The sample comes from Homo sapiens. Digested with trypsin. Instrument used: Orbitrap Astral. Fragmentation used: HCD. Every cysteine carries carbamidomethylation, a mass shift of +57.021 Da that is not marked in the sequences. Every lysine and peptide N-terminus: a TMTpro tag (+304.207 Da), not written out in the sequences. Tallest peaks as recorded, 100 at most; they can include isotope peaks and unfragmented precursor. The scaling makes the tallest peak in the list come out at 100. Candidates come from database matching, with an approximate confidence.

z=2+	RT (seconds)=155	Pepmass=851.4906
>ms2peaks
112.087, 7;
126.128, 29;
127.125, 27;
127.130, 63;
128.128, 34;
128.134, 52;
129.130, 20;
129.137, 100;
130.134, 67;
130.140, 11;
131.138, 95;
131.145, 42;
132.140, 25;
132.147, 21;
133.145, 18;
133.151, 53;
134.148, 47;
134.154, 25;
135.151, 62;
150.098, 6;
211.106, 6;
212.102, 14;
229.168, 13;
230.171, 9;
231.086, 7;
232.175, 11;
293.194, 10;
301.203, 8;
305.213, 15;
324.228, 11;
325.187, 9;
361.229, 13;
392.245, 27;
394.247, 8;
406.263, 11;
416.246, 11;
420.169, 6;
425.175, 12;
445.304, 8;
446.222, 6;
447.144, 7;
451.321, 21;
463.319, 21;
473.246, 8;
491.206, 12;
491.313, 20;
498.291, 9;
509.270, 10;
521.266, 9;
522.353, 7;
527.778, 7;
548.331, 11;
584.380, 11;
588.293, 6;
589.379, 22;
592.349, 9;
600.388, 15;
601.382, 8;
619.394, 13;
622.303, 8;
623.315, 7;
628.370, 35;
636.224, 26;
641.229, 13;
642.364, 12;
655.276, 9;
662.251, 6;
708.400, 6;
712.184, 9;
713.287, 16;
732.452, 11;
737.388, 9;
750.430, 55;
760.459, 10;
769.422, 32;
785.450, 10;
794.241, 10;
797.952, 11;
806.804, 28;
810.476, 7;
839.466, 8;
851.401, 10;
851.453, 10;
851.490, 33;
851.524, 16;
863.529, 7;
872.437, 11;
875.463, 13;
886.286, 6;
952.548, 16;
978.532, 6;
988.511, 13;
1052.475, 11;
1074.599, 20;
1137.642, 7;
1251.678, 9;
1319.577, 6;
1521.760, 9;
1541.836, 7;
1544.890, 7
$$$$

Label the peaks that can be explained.
  451.321 y1+ +K
  750.430 y4+ +PSD
  1074.599 y7+ +PNL
  392.245 b1+ +S
  491.313 b2+ +V
  628.370 b3+ +H
  839.466 b5+ +PN
  952.548 b6+ +L
  1251.678 b9+ +PSD
  548.331 y2-H2O+
  463.319 a2+
  600.388 a3+
  851.490 precursor++
  325.187 internal-PNL
  509.270 internal-PNLPS
  305.213 whole tag
  126.128 reporter ion
  127.125 reporter ion
  127.130 reporter ion
  128.128 reporter ion
  128.134 reporter ion
  129.130 reporter ion
  129.137 reporter ion
  130.134 reporter ion
  130.140 reporter ion
  131.138 reporter ion
  131.145 reporter ion
  132.140 reporter ion
  132.147 reporter ion
  133.145 reporter ion
  133.151 reporter ion
  134.148 reporter ion
  134.154 reporter ion
  135.151 reporter ion

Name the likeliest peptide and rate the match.
SVHPNLPSDK, 0.98

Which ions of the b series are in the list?
b1, b2, b3, b5, b6 and b9.

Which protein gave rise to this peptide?
Sorbin and SH3 domain-containing protein 1 (SORBS1, Q9BX66), residues 136 to 145.

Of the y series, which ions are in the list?
y1, y4 and y7.

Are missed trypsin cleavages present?
None present.